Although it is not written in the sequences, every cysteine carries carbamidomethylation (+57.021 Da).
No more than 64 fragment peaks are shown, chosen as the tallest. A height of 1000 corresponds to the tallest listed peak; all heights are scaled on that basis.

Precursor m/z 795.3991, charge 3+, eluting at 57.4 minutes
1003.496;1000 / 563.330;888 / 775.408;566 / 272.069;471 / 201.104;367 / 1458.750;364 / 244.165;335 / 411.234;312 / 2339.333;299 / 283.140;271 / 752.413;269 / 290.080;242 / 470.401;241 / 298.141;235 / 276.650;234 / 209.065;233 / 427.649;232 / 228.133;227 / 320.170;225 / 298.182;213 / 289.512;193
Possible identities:
1) ECVQPGQKPMLIPMPDYRPK - 90%
PTMs: only the fixed ones
Formula: C105H170N28O29S3
Monoisotopic mass: 2383.1851 Da
Error: -4.0 ppm
Matched intensity: 61%
Backbone bonds with an ion: 5 of 19
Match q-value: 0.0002
Protein: Pyruvate:ferredoxin oxidoreductase delta subunit (PorD) (porD, A0A0K2G8I3)
Location: 89-108
Protein's organism: Nitrospira moscoviensis
Residues whose order the peaks leave open: E1-C2, V3-I12, P13-M14, P15-D16, Y17-R18, P19-K20
Fragment ions: int(VQ) at 228.133, y2 at 244.165, b2-H2O at 272.069, int(QPG) at 283.140, b2 at 290.080, int(YR) at 320.170, int(PGQK) at 411.234, y4 at 563.330, y6 at 775.408, y8 at 1003.496

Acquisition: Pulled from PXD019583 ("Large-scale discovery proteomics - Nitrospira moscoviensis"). Organism: Nitrospira moscoviensis. Experimental condition: run type: fraction series; strain: M-1; genome: NZ_CP011801.1; material: cells; medium: NOB mineral salts medium with nitrite; setting: membrane bioreactor, steady state; extract: soluble protein fraction, high pH reversed-phase fractionated; fraction: high pH fraction 7. For digestion, trypsin was used. MS used: Q Exactive.